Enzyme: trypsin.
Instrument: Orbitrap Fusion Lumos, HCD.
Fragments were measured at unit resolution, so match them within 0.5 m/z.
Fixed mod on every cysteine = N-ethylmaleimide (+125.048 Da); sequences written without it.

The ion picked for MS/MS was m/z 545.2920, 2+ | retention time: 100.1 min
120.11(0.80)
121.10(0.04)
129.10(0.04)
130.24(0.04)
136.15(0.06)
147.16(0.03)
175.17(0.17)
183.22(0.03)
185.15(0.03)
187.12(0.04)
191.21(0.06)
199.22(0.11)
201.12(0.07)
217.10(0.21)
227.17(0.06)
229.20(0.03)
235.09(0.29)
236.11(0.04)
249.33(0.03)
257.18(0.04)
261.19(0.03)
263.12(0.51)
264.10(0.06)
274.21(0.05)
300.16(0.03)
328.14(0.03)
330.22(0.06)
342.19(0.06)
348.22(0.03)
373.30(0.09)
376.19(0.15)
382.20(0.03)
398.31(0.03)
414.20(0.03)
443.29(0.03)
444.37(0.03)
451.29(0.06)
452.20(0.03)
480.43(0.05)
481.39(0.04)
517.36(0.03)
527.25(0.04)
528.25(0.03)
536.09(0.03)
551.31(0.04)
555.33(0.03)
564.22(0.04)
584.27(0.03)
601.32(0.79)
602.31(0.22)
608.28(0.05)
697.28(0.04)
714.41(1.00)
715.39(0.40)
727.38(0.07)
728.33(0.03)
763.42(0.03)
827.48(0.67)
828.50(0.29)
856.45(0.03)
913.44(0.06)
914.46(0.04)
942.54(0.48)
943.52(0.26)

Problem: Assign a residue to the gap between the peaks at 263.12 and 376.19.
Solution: A gap of 113.07 fits leucine or isoleucine (L/I), residue mass 113.08.

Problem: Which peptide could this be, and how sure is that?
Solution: FDILCVVR
Confidence: 0.99

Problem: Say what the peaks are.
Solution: 175.17 is y1+, 235.09 is a2+, 257.18 is y2-NH3+, 263.12 is b2+, 274.21 is y2+, 348.22 is a3+, 373.30 is y3+, 376.19 is b3+, 584.27 is y4-NH3+, 601.32 is y4+, 602.31 is y4+ M+1, 714.41 is y5+, 715.39 is y5+ M+1, 827.48 is y6+, 828.50 is y6+ M+1, 942.54 is y7+, 943.52 is y7+ M+1

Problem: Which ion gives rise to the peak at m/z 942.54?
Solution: The ion y7+ accounts for m/z 942.54: the last 7 residues (DILCVVR), charge 1+.

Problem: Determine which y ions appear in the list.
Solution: y1, y2, y3, y4, y5, y6 and y7.

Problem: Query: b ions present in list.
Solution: b2 and b3.